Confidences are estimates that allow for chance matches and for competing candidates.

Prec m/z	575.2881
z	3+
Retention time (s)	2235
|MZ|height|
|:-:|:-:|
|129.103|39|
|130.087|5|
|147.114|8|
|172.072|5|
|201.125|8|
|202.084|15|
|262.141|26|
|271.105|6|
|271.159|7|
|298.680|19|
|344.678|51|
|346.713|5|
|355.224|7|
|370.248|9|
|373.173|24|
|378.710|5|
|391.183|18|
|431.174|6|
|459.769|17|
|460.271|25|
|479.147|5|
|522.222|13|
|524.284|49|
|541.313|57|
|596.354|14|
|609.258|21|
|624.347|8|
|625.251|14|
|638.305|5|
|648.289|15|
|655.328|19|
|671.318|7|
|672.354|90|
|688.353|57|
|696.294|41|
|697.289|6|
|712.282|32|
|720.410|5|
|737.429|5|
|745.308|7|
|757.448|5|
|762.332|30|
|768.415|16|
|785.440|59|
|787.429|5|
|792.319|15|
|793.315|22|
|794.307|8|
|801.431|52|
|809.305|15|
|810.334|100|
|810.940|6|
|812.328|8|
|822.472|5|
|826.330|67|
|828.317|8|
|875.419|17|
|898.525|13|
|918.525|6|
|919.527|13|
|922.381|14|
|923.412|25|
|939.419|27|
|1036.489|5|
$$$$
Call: KLQGNMLLNSSM(ox)EDK 0.75; or KLQGNM(ox)LLNSSMEDK 0.25
The doubt is over which residue is modified.
Measured neutral mass: 1722.842 Da
Ion assignments, taking the likeliest candidate: y1-H2O at 129.103, y1-NH3 at 130.087, y1 at 147.114, internal-GN at 172.072, internal-NS at 202.084, y2 at 262.141, b5++ at 271.159, b3 at 370.248, y3-H2O at 373.173, y3 at 391.183, internal-QGNM at 431.174, internal-SM(ox)ED at 479.147, b5-NH3 at 524.284, b5 at 541.313, y5 at 625.251, y6-CH4SO at 648.289, b6-NH3 at 655.328, b6 at 672.354, y6 at 712.282, a7 at 757.448, y7-CH4SO at 762.332, b7-NH3 at 768.415, b7 at 785.440, y7-NH3 at 809.305, y7 at 826.330, y8-CH4SO at 875.419, b8 at 898.525, y8-NH3 at 922.381, y8 at 939.419

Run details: Organism: Homo sapiens. The sample was digested using trypsin. The fragmentation method was HCD.